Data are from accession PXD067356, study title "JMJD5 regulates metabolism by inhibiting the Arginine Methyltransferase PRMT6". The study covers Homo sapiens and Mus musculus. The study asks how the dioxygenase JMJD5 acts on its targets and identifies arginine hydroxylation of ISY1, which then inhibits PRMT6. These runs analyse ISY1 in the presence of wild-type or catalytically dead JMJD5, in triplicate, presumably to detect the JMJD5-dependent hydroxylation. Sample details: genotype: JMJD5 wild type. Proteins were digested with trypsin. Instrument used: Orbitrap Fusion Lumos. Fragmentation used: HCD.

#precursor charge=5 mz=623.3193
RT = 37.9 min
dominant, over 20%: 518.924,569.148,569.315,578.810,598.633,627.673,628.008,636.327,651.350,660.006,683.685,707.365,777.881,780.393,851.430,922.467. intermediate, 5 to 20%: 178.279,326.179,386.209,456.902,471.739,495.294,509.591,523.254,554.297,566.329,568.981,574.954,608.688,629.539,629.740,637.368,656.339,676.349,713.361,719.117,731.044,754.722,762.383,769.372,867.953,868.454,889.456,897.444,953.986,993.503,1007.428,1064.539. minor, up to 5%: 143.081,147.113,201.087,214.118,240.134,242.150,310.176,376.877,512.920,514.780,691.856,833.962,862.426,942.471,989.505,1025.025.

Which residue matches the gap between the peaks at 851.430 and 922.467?
The observed gap, 71.037, agrees with the residue mass of alanine (A), 71.037.

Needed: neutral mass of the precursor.
Computed: 3111.560 Da. Method: (m/z − 1.00728) × 5.

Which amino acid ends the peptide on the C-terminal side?
K, lysine.

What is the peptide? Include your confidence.
RRRC[+57.0215]GTLGAQPDGEPAALAAAAAAEPPFYK
Conf.: high, 98%

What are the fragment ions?
143.081  AA internal
147.113  y1
201.087  AE internal
214.118  AAA internal
240.134  PAA internal
242.150  LGA internal
310.176  y2
326.179  y5++
386.209  b10+++
456.902  b12+++
495.294  PAALAA internal
514.780  b9++
518.924  b14+++
554.297  y4
574.954  b16+++
578.810  b10++
598.633  b17+++
636.327  b18+++
651.350  y5
660.006  b19+++
683.685  b20+++
707.365  b21+++
713.361  b13++
731.044  b22+++
754.722  b23+++
762.383  y6-H2O
769.372  b14-NH3++
777.881  b14++
780.393  y6
851.430  y7
897.444  b17++
922.467  y8
953.986  b18++
989.505  b19++
993.503  y9
1025.025  b20++
1064.539  y10

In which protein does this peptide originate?
Insulin receptor substrate 4 (IRS4, O14654, Homo sapiens), residues 203 to 232.

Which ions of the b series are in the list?
b9, b10, b12, b13, b14, b16, b17, b18, b19, b20, b21, b22 and b23.